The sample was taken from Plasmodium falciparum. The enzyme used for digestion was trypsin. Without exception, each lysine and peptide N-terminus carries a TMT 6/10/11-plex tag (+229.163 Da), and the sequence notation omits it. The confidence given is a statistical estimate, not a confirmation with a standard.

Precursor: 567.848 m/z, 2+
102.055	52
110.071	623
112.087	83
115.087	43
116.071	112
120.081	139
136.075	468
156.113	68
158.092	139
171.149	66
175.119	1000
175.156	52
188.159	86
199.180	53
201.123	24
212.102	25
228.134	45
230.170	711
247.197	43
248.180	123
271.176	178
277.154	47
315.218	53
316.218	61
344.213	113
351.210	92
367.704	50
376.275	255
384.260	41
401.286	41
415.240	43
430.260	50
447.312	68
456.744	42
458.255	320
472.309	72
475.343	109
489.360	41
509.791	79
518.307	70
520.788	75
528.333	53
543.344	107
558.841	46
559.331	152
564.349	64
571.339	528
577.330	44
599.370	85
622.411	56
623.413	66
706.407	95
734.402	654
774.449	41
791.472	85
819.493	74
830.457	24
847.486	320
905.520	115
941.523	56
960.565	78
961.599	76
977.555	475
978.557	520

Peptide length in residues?
A total of 7 residues.

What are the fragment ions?
112.087  immonium R-NH3
136.075  immonium Y
158.092  y1-NH3
175.119  y1
228.134  internal-NL
230.170  whole tag
271.176  y2-NH3
277.154  internal-LY
316.218  a1
344.213  b1
384.260  y3-NH3
401.286  y3
430.260  a2
458.255  b2
543.344  a3
558.841  precursor-H2O^2
559.331  precursor-NH3^2
564.349  y4
571.339  b3
706.407  a4
734.402  b4
774.449  y6-NH3
791.472  y6
819.493  a5
830.457  b5-NH3
847.486  b5
960.565  b6

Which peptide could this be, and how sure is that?
NNLYLLR
Confidence in the match: strong
Also possible: NNLYILR (very weak)
The I/L forms fit the peaks equally well.

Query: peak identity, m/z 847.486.
m/z 847.486 is identified as b5, representing the first 5 residues (NNLYL), charge 1+.

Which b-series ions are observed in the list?
b1, b2, b3, b4, b5 and b6.